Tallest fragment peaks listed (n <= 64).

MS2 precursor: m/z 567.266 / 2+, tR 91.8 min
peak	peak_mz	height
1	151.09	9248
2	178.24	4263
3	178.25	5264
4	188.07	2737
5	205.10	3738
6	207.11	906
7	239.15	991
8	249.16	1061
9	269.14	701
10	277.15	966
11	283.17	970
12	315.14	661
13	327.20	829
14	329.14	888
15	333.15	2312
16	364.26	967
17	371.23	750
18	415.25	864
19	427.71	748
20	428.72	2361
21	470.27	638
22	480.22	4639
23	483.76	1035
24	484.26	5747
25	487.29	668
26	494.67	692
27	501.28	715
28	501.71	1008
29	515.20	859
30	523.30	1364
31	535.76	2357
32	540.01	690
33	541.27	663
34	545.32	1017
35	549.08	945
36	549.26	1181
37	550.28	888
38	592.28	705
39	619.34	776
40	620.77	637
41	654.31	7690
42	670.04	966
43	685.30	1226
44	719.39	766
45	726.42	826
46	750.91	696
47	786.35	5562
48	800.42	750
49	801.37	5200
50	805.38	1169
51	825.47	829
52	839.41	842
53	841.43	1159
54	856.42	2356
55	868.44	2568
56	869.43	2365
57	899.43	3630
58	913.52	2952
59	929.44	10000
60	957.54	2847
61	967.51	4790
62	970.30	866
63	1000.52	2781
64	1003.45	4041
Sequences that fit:
* QEAPDLFQW (0.80)
* IAPDEQFGAW (0.05)
Peak labels (best match):
205.10 y(1)
333.15 y(2)
480.22 y(3)
805.38 y(6)
329.14 b(3)
654.31 b(6)
801.37 b(7)
929.44 b(8)
315.14 y(2)-H2O

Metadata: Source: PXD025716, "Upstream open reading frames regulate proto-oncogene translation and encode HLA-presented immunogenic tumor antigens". Sample origin: Homo sapiens. Conditions of this sample: material: CD34-enriched hematopoietic progenitor cells from mobilized blood; clinical group: benign (no hematological malignancy); extract: HLA class I peptides (W6/32 immunoaffinity); method: nano-LC-MS/MS, Orbitrap Fusion Lumos, CID, positive. The samples were not digested with a protease. Ions fragmented via CID.